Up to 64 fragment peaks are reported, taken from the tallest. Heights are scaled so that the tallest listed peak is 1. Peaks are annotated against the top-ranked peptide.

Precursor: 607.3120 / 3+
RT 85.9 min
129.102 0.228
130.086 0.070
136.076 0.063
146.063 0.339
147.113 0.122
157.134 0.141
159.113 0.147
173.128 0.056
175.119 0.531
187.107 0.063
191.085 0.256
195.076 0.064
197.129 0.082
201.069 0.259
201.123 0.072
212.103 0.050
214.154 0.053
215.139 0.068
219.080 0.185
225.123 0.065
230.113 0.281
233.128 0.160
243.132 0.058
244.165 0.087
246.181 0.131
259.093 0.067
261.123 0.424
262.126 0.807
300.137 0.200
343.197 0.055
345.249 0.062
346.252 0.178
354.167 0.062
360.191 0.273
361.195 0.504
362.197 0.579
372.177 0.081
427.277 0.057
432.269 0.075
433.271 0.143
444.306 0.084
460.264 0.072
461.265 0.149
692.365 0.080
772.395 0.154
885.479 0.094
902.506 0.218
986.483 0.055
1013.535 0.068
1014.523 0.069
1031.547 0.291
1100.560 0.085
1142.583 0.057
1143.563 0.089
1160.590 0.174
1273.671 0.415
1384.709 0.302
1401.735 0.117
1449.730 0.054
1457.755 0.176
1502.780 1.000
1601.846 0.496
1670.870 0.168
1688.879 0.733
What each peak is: 175.12 (y1); 444.31 (y3); 902.51 (y7); 1031.55 (y8); 1160.59 (y9); 1273.67 (y10); 1401.74 (y11); 1502.78 (y12); 1601.85 (y13); 1688.88 (y14); 219.08 (b2); 427.28 (y3-NH3); 772.40 (y6-NH3); 885.48 (y7-NH3); 1013.54 (y8-H2O); 1014.52 (y8-NH3); 1142.58 (y9-H2O); 1143.56 (y9-NH3); 1384.71 (y11-NH3); 692.37 (y11-H2O^2+); 1670.87 (y14-H2O); 201.07 (b2-H2O); 300.14 (b3-H2O); 191.09 (a2); 159.11 (SV-CO internal); 173.13 (VT-CO internal); 187.11 (SV internal); 201.12 (VT internal); 212.10 (TQ-H2O internal); 215.14 (LE-CO internal); 225.12 (LE-H2O internal); 230.11 (TQ internal); 243.13 (LE internal); 259.09 (EE internal); 343.20 (TQL internal); 354.17 (LEE-H2O internal); 372.18 (LEE internal)
Sequences that fit:
1. MSVTQLEELSEEIRR 0.99
Modified residues: none
Elemental formula: C75H130N22O28S
Error: -0.2 ppm
Matched intensity: 58%
Source protein: 1-deoxy-D-xylulose-5-phosphate synthase (dxs, A0A0B6AK26)
Position in protein: 15-29
Taxon: Priestia megaterium
Order not fixed by the main ion series: L9-E12, I13-R14

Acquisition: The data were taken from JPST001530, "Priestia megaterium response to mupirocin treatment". The sample comes from Priestia megaterium NBRC 15308 = ATCC 14581. The sample: strain: NBRC 15308 (ATCC 14581). Cleaved with trypsin. Run on Q Exactive.